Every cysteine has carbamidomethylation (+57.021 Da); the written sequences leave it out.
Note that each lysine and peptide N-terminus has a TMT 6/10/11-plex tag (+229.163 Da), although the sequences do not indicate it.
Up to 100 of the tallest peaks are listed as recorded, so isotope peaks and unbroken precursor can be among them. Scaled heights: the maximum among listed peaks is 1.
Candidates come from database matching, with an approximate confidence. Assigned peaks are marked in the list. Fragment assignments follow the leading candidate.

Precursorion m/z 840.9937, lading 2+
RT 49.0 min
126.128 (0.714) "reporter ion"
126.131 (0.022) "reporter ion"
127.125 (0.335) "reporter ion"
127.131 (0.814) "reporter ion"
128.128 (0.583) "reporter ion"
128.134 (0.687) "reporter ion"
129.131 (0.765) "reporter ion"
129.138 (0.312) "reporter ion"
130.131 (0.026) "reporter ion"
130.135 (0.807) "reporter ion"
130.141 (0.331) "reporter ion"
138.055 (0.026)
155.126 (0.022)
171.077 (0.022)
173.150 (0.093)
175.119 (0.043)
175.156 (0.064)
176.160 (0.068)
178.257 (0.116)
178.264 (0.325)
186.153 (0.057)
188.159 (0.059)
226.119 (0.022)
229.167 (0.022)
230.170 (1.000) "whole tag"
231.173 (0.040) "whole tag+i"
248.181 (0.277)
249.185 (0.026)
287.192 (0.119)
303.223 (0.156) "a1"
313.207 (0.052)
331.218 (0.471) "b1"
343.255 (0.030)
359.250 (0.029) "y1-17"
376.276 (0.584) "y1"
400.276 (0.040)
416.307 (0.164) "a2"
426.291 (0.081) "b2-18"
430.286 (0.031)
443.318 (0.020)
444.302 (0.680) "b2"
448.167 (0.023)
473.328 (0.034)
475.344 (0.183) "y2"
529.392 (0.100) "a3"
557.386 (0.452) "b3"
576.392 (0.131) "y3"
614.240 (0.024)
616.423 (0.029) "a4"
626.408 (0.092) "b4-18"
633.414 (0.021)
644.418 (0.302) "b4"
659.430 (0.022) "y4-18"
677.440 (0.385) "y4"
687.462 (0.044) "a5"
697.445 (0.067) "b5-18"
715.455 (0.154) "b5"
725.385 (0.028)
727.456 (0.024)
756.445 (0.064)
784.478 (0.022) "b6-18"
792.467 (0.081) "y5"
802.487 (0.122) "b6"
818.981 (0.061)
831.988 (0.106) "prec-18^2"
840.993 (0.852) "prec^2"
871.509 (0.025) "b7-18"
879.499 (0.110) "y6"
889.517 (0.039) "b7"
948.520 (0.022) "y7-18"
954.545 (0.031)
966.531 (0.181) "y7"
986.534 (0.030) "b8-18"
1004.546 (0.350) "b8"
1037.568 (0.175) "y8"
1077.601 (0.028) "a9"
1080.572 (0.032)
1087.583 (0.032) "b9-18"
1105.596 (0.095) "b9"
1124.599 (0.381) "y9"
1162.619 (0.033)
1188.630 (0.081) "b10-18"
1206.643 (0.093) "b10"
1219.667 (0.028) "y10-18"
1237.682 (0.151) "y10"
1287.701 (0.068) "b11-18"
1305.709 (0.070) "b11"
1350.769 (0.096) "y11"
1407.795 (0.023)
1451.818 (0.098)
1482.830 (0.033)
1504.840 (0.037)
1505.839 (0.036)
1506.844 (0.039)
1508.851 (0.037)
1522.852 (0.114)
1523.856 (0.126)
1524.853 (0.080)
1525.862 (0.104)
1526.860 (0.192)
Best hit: TLISASSDTTVK, high
Mods: only the fixed ones
Precursor error: +1.0 ppm
Matched intensity: 83%
Backbone bonds with an ion: 11 of 11

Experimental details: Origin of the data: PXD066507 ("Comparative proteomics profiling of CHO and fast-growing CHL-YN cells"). Organism of origin: Cricetulus griseus. Experimental condition: tmt channels: CHO-K1-IgG cells, CHL-YN-IgG cells, lung tissue (triplicates); fraction: 12. Protease used: trypsin. Instrument = Orbitrap Fusion Lumos; fragmentation = HCD.